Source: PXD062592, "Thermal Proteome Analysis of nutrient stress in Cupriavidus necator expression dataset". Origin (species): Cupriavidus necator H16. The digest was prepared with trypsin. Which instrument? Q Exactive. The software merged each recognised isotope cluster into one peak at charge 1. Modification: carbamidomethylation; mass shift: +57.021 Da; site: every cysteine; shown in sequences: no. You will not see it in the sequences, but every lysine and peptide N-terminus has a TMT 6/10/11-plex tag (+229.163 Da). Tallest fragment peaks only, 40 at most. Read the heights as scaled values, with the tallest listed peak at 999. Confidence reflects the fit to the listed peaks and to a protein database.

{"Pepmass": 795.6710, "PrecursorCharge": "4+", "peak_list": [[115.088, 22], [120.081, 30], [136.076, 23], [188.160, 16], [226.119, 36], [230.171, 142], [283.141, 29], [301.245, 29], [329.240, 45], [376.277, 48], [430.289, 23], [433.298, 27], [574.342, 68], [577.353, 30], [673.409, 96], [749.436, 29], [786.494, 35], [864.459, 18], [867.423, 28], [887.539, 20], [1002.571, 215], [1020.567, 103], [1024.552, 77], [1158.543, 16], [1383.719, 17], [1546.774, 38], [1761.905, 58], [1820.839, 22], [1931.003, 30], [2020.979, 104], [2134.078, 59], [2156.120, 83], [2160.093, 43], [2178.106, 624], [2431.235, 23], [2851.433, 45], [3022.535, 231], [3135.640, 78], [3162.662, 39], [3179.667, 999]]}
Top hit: VTSGVLTDPQGLTLYTFDRDTAGSGK plus a sodium ion in place of a proton (+21.982 Da), site not determined [probable]
Peak labels: 3179.667: precursor; 230.171: intact tag; 1020.567: y8; 673.409: b5; 2156.120: y18; 1024.552: b8; 574.342: b4; 376.277: y1; 329.240: b1; 2851.433: y25; 2160.093: b18; 1546.774: y12; 786.494: b6; 120.081: Imm-F; 1931.003: y16; 577.353: y4; 283.141: int(PQG); 749.436: y6; 301.245: a1; 433.298: y2; 2431.235: b20; 430.289: b2; 136.076: Imm-Y; 887.539: b7; 864.459: y7; 1383.719: y11